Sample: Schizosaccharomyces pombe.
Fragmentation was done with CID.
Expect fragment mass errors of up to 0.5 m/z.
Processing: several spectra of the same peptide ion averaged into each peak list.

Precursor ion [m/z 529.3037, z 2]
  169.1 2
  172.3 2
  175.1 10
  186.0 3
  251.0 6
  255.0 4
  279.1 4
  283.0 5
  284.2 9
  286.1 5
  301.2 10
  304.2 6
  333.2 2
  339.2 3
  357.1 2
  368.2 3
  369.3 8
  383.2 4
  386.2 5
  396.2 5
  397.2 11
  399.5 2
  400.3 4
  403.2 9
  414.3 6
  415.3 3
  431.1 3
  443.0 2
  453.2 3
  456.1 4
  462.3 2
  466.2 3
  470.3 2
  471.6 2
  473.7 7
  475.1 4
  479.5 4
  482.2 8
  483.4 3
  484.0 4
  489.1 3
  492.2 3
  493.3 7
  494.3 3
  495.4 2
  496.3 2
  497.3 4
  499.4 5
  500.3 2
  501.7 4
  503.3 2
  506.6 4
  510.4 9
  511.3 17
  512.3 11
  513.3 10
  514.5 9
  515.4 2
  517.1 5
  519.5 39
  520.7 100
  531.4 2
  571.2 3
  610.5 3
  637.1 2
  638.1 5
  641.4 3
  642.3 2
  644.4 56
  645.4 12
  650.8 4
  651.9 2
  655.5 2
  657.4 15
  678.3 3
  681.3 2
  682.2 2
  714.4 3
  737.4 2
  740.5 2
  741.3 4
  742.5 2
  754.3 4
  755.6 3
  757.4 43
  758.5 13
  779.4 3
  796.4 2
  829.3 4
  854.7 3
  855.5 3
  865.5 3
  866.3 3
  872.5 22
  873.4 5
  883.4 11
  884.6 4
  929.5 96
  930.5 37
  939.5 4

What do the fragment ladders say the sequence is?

The precursor appears at m/z 529.3037 with charge 2+; its neutral mass is 1056.593 Da.

y ions in order from the C-terminus, measured from water plus a proton (19.018):
y1 175.1: +156.1 = R
y2 304.2: +129.1 = E
y3 403.2: +99.0 = V
y5 644.4: +241.2 = a mass that would fit K/Q + L/I
y6 757.4: +113.0 = L/I
y7 872.5: +115.1 = D
y8 929.5: +57.0 = G
MH+ exceeds the last y ion by 128.1, corresponding to K/Q

b ladder from the N-terminus, baseline proton = 1.007:
b 301.2: +300.2 = a mass that would fit H + Y, or N + W
b 414.3: +113.1 = L/I
b 883.4: +469.1 = unidentified residues
End of the b ladder to MH+ - H2O: 156.2 = R

What the steps support is (K/Q)GDL[241.2 Da]VER; they leave the rest open. Leu and Ile weigh the same, so both are written L.

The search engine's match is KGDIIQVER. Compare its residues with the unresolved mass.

Gap 241.2 -> IQ (241.143)
Peptide mass: 1056.593 Da (calculated).

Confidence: 99%
Annotated peaks: 169.1: b2-17, 175.1: y1, 284.2: b3-17, 286.1: y2-18, 301.2: b3, 304.2: y2, 396.2: b4-18, 397.2: b4-17, 403.2: y3, 414.3: b4, 520.7: precursor-18^2, 644.4: y5, 645.4: y5 isotope, 737.4: b7-17, 757.4: y6, 758.5: y6 isotope, 865.5: b8-18, 872.5: y7, 873.4: y7 isotope, 883.4: b8, 884.6: b8 isotope, 929.5: y8, 930.5: y8 isotope